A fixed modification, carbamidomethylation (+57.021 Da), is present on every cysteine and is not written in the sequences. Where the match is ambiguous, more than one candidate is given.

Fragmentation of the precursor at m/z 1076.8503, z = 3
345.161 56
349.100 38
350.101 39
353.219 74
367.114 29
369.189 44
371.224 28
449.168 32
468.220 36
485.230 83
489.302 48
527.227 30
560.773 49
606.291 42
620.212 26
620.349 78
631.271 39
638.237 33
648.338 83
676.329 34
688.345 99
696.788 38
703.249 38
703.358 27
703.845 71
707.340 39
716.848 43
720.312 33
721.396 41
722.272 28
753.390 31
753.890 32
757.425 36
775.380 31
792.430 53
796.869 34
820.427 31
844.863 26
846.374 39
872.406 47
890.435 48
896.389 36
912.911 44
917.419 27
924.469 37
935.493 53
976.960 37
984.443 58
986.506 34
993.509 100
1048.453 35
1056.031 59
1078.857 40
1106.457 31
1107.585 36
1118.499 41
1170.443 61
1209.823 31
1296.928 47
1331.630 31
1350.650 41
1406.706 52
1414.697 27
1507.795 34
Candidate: none found
Measured neutral mass: 3227.529 Da

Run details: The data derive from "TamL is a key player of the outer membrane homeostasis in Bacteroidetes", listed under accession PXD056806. This sample is of Flavobacterium johnsoniae origin. The sample: medium: CYE medium. The proteins had been digested by trypsin. Spectra were acquired on timsTOF Pro.